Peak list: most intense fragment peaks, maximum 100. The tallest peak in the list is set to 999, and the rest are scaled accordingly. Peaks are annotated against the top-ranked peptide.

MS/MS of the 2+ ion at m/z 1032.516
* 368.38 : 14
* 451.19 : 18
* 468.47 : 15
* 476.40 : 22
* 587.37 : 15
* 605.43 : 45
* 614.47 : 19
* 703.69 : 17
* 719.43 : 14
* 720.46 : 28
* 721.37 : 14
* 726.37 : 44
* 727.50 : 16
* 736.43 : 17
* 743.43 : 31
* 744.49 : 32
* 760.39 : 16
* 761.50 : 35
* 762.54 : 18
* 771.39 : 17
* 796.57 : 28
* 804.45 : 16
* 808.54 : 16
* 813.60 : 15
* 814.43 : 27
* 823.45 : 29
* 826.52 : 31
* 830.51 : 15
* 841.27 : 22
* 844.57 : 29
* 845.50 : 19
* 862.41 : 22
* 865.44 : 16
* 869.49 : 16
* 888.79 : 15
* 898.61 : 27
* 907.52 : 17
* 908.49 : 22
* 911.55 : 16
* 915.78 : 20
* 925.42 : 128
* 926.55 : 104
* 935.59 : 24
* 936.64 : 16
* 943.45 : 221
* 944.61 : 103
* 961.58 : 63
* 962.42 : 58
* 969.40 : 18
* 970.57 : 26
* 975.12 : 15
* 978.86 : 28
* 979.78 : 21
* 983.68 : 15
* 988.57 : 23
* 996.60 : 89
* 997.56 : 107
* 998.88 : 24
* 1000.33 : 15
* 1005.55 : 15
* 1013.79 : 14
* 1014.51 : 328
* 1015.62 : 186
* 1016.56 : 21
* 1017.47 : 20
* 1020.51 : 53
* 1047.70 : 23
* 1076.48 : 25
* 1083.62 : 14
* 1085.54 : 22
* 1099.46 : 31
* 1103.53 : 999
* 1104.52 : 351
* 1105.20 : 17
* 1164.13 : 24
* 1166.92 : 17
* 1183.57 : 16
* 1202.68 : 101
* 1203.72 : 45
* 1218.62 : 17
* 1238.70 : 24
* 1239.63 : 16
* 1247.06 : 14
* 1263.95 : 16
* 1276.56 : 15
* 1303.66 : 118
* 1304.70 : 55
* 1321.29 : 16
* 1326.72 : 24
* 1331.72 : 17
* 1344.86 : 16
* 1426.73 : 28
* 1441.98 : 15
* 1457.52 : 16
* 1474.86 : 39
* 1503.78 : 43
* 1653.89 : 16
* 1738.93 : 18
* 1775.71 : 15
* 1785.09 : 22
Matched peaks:
| m/z | ion |
|---|---|
| 1103.53 | y10+ |
| 1104.52 | y10+ isotope |
| 1014.51 | b10-H2O+ or y9-H2O+ |
| 943.45 | b9-H2O+ |
| 1303.66 | y12+ |
| 944.61 | b9-H2O+ isotope |
| 1202.68 | y11+ |
| 961.58 | b9+ |
| 1304.70 | y12+ isotope |
| 1203.72 | y11+ isotope |
| 605.43 | y5+ |
| 1503.78 | y14+ |
| 761.50 | b7+ |
| 744.49 | b7-NH3+ |
| 743.43 | b7-H2O+ |
| 844.57 | b8-H2O+ |
| 720.46 | y6+ |
| 935.59 | y8+ |
| 1326.72 | b13-H2O+ |
| 476.40 | y4+ |
| 1085.54 | y10-H2O+ |
| 862.41 | b8+ |
| 762.54 | b7+ isotope |
| 936.64 | y8+ isotope |
| 721.37 | y6+ isotope |
Matches:
1. GFNIESLTVAPTNDETLSR, probability 90%
Modifications: none; Chemical formula: C88H142N24O33; Theoretical neutral mass: 2063.0171 Da; Matched intensity: 58%; Bond coverage: 8 of 18; Residues the ladder does not order: G1-E5, S6-L7, A10-P11, T12-N13, T16-R19

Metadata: Species in the dataset: Bathymodiolus thermophilus and Bathymodiolus azoricus. Recorded for this sample: material: gill tissue. For digestion, trypsin was used. Fragment m/z values are accurate only to about 0.5.